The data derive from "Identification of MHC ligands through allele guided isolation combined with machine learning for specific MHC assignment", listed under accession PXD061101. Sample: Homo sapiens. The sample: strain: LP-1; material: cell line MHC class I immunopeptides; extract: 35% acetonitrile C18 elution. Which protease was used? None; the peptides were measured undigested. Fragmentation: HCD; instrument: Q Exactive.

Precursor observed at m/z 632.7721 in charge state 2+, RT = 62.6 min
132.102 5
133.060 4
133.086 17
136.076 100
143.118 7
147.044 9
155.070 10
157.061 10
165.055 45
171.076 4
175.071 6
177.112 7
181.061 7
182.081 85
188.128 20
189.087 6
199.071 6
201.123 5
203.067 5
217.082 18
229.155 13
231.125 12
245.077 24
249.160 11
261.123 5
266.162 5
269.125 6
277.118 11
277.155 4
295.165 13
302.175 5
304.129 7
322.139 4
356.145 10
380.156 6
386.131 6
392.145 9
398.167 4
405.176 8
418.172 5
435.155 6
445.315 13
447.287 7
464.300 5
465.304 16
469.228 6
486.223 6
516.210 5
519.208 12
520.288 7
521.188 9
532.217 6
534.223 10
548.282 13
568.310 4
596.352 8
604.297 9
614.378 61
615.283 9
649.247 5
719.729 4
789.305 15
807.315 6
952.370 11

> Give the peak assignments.
182.081 [y1] | 295.165 [y2] | 245.077 [b2] | 392.145 [b3] | 521.188 [b4] | 649.247 [b5] | 807.315 [b7] | 277.155 [y2-18] | 789.305 [b7-18] | 952.370 [b8-18] | 217.082 [a2] | 304.129 [int GTY-18] | 322.139 [int GTY] | 405.176 [int FEQ] | 534.223 [int EFEQ] | 136.076 [imm Y]

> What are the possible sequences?
DEFEQGTYIY
Estimated confidence: 0.99
Not ruled out: none in contention